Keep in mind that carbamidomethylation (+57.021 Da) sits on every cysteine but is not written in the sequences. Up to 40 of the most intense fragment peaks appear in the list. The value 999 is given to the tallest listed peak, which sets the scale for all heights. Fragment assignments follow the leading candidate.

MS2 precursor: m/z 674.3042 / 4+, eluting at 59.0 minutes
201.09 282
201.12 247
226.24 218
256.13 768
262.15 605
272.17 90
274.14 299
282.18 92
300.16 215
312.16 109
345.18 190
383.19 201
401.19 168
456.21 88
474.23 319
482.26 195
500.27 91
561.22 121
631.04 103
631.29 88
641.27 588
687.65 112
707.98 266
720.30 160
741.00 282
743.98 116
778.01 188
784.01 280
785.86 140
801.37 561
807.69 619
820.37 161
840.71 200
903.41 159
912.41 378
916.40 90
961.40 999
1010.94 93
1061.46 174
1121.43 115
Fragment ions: 201.09 = int AE | 201.12 = int VT | 256.13 = b_3-H2O | 262.15 = y_2 | 274.14 = b_3 | 300.16 = int VAE | 345.18 = b_4 | 401.19 = y_7^2+ | 456.21 = b_5-H2O | 641.27 = y_16^3+ | 707.98 = y_18^3+ | 741.00 = b_20^3+ | 784.01 = y_20^3+ | 785.86 = y_13^2+ | 801.37 = y_7 | 807.69 = y_21^3+ | 820.37 = y_14-H3PO4^2+ | 912.41 = y_16-H3PO4^2+ | 916.40 = y_8 | 961.40 = y_16^2+ | 1010.94 = y_17^2+ | 1061.46 = y_18^2+
Match: SSVAEVTVPSS[Phospho]PYKHEDPTEPDSR
Estimated confidence: highly likely, 95%
Modifications: phosphorylation on S11
Theoretical neutral mass: 2693.1858 Da
Error: +0.7 ppm
Intensity explained: 74%
Backbone bonds with an ion: 10 of 23
Measured neutral mass: 2693.188 Da

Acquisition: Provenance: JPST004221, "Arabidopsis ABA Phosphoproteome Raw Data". Sampled organism(s): Arabidopsis thaliana. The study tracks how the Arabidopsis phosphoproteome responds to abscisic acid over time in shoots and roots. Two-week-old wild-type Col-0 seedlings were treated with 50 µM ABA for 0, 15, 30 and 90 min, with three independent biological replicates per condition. Proteins were subjected to digestion with trypsin. Acquired on Q Exactive with HCD.